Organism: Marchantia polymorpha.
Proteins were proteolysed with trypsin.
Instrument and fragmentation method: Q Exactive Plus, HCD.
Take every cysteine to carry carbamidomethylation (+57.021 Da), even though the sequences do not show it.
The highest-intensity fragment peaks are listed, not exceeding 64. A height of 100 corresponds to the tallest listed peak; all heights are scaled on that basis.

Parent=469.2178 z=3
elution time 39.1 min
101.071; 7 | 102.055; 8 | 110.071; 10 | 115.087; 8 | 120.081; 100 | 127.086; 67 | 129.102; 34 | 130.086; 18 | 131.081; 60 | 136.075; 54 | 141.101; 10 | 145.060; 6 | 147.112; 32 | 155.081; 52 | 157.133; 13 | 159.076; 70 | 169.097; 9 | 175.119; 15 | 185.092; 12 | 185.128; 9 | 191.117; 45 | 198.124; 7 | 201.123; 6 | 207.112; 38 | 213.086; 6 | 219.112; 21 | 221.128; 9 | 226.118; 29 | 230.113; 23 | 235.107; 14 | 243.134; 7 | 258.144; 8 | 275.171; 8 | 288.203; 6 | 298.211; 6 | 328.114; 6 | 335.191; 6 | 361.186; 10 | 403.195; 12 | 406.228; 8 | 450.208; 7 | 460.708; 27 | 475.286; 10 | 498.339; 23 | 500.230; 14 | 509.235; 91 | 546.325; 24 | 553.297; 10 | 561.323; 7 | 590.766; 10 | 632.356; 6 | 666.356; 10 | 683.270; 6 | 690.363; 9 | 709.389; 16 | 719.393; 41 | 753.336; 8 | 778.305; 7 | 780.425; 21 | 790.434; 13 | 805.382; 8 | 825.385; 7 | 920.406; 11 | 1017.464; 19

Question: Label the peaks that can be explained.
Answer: 147.112: y1 +K | 335.191: y3 +ST | 406.228: y4 +A | 553.297: y5 +F | 805.382: y7 +DH | 403.195: y7^2 | 920.406: y8 +D | 460.708: y8^2 | 1017.464: y9 +P | 509.235: y9^2 | 590.766: y10^2 +Y | 450.208: y12^3 +PA | 155.081: b2 +GP | 226.118: b3 +A | 129.102: y1-H2O | 130.086: y1-NH3 | 500.230: y9-H2O^2 | 127.086: a2 | 198.124: a3 | 131.081: AS-CO internal | 141.101: PA-CO internal | 159.076: AS internal | 169.097: PA internal | 185.092: PD-CO internal | 207.112: AY-CO internal | 213.086: PD internal | 235.107: AY internal | 328.114: PDD internal | 110.071: immonium H | 120.081: immonium F | 136.075: immonium Y

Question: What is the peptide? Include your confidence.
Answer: GPAYPDDHFASTK
Match confidence: secure
Probable co-eluting peptide: FASATEALK (2+), giving 219.112: b2 | 561.323: y5 | 632.356: y6 | 719.393: y7 | 790.434: y8